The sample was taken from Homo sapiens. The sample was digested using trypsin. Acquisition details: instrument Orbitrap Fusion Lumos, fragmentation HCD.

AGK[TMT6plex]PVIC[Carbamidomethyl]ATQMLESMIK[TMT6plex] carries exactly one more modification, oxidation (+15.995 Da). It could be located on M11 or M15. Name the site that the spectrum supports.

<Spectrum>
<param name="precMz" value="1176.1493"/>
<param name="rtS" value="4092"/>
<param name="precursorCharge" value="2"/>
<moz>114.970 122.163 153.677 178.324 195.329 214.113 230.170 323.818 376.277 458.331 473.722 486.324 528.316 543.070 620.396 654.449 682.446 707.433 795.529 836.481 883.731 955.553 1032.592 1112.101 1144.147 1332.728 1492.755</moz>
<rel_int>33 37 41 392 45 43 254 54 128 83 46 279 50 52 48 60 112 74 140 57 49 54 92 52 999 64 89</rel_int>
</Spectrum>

Site: M11. Peptide: AGK[TMT6plex]PVIC[Carbamidomethyl]ATQM[Oxidation]LESMIK[TMT6plex]. Localization to M11 is in line with y3 at 620.396, y4 at 707.433 and y5 at 836.481; localization to M15 is not.

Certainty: 99%
Labelled peaks: tag ion = 230.170, y1 = 376.277, a3 = 458.331, b3 = 486.324, y3 = 620.396, a5 = 654.449, b5 = 682.446, y4 = 707.433, b6 = 795.529, y5 = 836.481, b7 = 955.553, y7-CH4SO = 1032.592, y15 2+ = 1112.101, precursor-CH4SO 2+ = 1144.147